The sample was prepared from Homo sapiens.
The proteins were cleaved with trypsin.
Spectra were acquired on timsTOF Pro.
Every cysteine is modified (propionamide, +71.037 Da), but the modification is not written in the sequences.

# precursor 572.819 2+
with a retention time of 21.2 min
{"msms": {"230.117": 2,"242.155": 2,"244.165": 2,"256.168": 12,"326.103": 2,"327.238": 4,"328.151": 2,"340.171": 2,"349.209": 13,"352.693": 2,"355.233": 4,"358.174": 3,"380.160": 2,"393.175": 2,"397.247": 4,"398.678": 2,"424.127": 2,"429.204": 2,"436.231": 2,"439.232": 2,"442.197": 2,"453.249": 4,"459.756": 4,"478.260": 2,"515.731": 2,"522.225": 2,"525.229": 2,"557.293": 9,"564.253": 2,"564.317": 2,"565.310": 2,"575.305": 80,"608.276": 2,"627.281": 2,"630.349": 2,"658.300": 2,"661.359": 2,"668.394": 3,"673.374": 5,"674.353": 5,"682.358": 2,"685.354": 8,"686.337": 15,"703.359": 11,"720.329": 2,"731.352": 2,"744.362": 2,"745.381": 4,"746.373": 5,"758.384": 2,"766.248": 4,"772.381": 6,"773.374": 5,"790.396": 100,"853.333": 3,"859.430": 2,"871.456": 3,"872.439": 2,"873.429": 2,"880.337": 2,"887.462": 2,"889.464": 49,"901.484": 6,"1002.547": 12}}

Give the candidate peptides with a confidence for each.
1) AALVSQPETTK [confident]

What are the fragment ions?
349.209: y3 +TTK
575.305: y5 +PE
703.359: y6 +Q
790.396: y7 +S
889.464: y8 +V
1002.547: y9 +L
256.168: b3 +AAL
355.233: b4 +V
557.293: y5-H2O
685.354: y6-H2O
686.337: y6-NH3
772.381: y7-H2O
773.374: y7-NH3
871.456: y8-H2O
872.439: y8-NH3
436.231: y8-H2O^2
327.238: a4
328.151: int(PET)
442.197: int(SQPE)

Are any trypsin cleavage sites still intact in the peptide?
There are none.

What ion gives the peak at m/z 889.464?
m/z 889.464 is labelled y8, which refers to the last 8 residues (VSQPETTK), charge 1+.

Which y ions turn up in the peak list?
y3, y5, y6, y7, y8 and y9.